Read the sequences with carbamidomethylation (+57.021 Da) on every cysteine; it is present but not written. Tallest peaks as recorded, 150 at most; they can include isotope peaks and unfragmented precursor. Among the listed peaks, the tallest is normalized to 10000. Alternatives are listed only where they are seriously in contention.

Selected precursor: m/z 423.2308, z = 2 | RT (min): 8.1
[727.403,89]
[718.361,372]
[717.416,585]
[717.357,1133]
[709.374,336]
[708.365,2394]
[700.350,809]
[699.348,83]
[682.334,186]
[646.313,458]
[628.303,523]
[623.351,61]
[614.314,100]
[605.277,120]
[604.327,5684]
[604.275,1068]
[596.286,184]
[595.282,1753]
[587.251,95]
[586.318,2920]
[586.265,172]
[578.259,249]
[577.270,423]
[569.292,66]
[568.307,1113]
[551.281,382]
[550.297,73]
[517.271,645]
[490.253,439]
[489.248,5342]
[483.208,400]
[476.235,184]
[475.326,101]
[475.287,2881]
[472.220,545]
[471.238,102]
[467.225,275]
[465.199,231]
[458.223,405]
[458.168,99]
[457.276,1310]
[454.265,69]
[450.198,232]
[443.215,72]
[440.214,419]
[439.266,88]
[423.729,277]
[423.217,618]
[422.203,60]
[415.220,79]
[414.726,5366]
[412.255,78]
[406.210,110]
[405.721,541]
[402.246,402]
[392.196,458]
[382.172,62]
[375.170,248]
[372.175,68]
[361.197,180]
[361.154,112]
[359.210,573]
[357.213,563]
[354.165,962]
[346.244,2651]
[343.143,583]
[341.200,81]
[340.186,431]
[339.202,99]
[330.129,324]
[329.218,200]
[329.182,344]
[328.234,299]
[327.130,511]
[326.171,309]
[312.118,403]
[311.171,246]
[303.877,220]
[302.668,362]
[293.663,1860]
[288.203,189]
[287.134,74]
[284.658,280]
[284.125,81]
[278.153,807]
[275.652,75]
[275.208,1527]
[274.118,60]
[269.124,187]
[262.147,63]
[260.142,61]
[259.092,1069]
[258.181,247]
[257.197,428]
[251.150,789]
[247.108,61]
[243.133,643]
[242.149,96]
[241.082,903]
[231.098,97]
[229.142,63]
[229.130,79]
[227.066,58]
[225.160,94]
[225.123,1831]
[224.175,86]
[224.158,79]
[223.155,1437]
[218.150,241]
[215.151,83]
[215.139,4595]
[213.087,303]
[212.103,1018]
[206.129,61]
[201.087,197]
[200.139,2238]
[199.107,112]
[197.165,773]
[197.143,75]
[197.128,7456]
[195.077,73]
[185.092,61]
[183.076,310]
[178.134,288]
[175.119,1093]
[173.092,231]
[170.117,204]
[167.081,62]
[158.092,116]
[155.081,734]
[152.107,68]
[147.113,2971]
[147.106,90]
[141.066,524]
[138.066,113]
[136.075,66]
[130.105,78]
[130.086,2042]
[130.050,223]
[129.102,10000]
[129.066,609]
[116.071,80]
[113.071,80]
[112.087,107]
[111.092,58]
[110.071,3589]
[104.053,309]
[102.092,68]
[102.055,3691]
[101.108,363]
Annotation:
| m/z | ion |
|---|---|
| 147.113 | y1 |
| 278.153 | y2 |
| 392.196 | y3 |
| 489.248 | y4 |
| 604.275 | y5 |
| 717.357 | y6 |
| 357.213 | b3 |
| 454.265 | b4 |
| 568.307 | b5 |
| 284.658 | b5++ |
| 699.348 | b6 |
| 129.102 | y1-H2O |
| 130.086 | y1-NH3 |
| 260.142 | y2-H2O |
| 375.170 | y3-NH3 |
| 471.238 | y4-H2O |
| 472.220 | y4-NH3 |
| 586.265 | y5-H2O |
| 587.251 | y5-NH3 |
| 224.175 | b2-H2O |
| 225.160 | b2-NH3 |
| 339.202 | b3-H2O |
| 340.186 | b3-NH3 |
| 550.297 | b5-H2O |
| 551.281 | b5-NH3 |
| 275.652 | b5-H2O++ |
| 101.108 | a1 |
| 329.218 | a3 |
| 326.171 | IDP internal |
| 327.130 | DPN internal |
| 343.143 | PNM internal |
| 440.214 | IDPN internal |
| 458.168 | DPNM internal |
| 104.053 | Imm-M |
| 130.105 | y1-H2O M+1 |
| 490.253 | y4 M+1 |
| 605.277 | y5 M+1 |
| 718.361 | y6 M+1 |
Rank 1: KIDPNMK (99%)
Molecular formula: C36H64N10O11S
Calculated mass: 844.4477 Da
Error: -0.7 ppm
From protein: Cytoplasmic dynein 1 light intermediate chain 1 (DYNC1LI1, Q9Y6G9)
Protein positions: 429-435
Species: Homo sapiens
Neutral mass: 844.447 Da

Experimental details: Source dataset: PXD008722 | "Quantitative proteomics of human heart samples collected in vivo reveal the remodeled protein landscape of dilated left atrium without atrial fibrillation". Taxonomy: Homo sapiens. Sample details: material: right atrium biopsy; clinical group: mitral valve regurgitation; fraction: 3. Protein cleavage by trypsin. These are HCD spectra acquired on Q Exactive.